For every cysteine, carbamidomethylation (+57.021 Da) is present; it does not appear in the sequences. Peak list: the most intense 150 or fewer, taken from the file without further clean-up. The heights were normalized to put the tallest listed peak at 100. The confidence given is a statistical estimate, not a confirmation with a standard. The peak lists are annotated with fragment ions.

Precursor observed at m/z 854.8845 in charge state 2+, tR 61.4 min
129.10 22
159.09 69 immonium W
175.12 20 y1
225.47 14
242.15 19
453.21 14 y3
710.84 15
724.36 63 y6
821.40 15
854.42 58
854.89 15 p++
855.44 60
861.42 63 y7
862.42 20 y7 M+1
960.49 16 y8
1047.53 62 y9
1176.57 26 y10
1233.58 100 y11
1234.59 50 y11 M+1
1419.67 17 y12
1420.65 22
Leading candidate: SAMWGESVHGLTYDR
Conf.: 90%
Lower-ranked matches: none
Calculated monoisotopic mass: 1707.7675 Da; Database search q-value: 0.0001; From protein: UBC core domain-containing protein (A0A3Q7GMJ7); Residues: 167-181; Protein's organism: Solanum lycopersicum; Residues the ladder does not order: S1-M3, G10-T12, Y13-D14

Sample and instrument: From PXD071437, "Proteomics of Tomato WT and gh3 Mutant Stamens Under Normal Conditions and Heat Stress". The biological material was derived from Solanum lycopersicum. Experimental condition: strain: Micro-Tom; material: stamens from 10 mm floral buds. Digestion enzyme: trypsin. Mass spectrometer: Q Exactive.